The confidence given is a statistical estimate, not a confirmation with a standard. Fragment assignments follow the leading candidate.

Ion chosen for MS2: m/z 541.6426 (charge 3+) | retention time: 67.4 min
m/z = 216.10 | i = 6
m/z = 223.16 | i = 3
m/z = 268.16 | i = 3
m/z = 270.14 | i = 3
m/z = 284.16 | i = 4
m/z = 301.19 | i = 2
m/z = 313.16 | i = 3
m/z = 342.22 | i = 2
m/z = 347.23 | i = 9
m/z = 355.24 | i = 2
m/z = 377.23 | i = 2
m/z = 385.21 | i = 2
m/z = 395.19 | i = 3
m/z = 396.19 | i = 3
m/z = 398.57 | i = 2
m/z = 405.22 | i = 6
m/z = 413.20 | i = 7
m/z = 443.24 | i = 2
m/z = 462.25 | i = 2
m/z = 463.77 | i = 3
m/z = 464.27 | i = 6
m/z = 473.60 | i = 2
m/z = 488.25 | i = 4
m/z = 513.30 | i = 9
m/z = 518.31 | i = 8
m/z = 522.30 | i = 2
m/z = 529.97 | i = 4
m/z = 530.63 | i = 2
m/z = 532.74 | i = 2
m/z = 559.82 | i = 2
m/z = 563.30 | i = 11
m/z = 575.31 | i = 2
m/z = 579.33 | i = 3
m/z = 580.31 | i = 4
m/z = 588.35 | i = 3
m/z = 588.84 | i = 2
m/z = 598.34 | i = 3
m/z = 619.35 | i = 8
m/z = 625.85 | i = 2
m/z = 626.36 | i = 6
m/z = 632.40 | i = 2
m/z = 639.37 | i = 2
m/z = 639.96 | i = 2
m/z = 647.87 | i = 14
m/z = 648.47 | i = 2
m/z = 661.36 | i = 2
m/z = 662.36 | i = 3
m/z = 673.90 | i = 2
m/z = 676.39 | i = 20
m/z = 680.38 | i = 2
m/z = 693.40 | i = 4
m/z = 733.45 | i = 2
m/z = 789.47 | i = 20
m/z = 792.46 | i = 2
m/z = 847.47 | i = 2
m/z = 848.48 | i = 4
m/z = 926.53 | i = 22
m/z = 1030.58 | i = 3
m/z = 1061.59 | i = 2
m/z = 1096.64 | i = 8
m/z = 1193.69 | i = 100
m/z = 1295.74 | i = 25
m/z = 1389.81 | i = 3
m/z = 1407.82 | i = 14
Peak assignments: {"347.23": "y3", "462.25": "y4", "563.30": "y5", "676.39": "y6", "789.47": "y7", "926.53": "y8", "463.77": "y8^2", "513.30": "y9^2", "1096.64": "y10", "1193.69": "y11", "647.87": "y12^2", "1407.82": "y13", "216.10": "b2", "588.35": "y11-H2O^2", "588.84": "y11-NH3^2", "1389.81": "y13-H2O", "413.20": "b4-NH3", "580.31": "b6-H2O", "522.30": "b10-NH3^2", "301.19": "a3", "268.16": "int(PAV)", "405.22": "int(PAVH)", "518.31": "int(PAVHI)"}
Candidate peptides:
#1 TNITPAVHIITDLSK	0.99
Modified residues: none | Formula: C72H123N19O23 | Calculated mass: 1621.9039 Da | Matched intensity: 67% | Bonds covered: 11 of 14 | Organism: Flavobacterium johnsoniae | Precursor neutral mass: 1621.906 Da | Residues the ladder does not order: T1-N2, L13-K15

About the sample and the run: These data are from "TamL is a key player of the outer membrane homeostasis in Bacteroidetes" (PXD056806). This sample is of Flavobacterium johnsoniae origin. Sample conditions: medium: CYE medium. Proteins were subjected to digestion with trypsin. The peptides were measured on timsTOF Pro.